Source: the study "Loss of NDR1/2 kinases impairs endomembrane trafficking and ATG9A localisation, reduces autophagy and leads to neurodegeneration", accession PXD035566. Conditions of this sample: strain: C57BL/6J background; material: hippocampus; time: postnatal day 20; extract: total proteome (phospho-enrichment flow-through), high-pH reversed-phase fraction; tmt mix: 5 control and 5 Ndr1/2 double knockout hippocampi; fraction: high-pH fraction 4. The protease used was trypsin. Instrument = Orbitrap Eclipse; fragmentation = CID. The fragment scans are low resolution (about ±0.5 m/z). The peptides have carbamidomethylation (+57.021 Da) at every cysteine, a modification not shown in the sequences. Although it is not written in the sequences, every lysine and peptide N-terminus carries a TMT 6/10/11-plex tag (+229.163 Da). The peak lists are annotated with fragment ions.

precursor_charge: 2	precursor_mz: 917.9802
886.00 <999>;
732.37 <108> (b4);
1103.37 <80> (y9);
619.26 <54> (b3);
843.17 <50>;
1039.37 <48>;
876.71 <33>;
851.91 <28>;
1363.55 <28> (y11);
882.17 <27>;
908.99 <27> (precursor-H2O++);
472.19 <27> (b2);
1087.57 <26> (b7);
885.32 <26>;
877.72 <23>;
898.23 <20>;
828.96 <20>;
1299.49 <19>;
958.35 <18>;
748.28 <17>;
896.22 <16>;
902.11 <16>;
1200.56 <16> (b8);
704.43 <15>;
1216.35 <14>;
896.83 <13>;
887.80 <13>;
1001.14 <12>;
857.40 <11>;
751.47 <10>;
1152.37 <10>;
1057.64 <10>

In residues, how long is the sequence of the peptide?
Number of residues: 13.

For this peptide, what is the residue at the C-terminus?
Residue: arginine (R).

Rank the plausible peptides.
1) LEFLPEEIGQM(+15.99)QR | almost certain